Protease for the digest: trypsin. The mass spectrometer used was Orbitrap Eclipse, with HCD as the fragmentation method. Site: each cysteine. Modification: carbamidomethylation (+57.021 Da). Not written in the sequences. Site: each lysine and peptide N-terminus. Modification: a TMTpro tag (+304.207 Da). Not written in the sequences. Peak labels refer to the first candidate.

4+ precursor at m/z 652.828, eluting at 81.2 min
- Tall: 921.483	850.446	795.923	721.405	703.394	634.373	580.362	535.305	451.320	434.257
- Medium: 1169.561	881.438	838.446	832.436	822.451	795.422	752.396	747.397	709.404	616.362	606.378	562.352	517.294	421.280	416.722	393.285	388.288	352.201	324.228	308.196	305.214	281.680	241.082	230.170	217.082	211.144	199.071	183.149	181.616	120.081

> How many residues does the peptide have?
Number of residues: 17.

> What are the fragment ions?
mz,ion
451.320,y1
580.362,y2
709.404,y3
838.446,y4
434.257,b1
535.305,b2
634.373,b3
721.405,b4
850.446,b5
921.483,b6
562.352,y2-H2O
281.680,y2-H2O^2+
1169.561,y7-H3PO4
795.422,y11-H3PO4^2+
517.294,b2-H2O
616.362,b3-H2O
703.394,b4-H2O
832.436,b5-H2O
606.378,a3
822.451,a5
183.149,int PL-CO
199.071,int SE-H2O
211.144,int PL
217.082,int SE
308.196,int PPL
324.228,int PLL
421.280,int PPLL
120.081,Imm-F
305.214,intact tag
795.923,y11-H3PO4^2+ iso1

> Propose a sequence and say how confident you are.
ETVSEAPPLLFS[Phospho]DEEEK
ID confidence: confident, 99%

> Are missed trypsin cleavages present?
None present.

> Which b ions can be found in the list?
b1, b2, b3, b4, b5 and b6.

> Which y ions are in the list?
y1, y2, y3 and y4.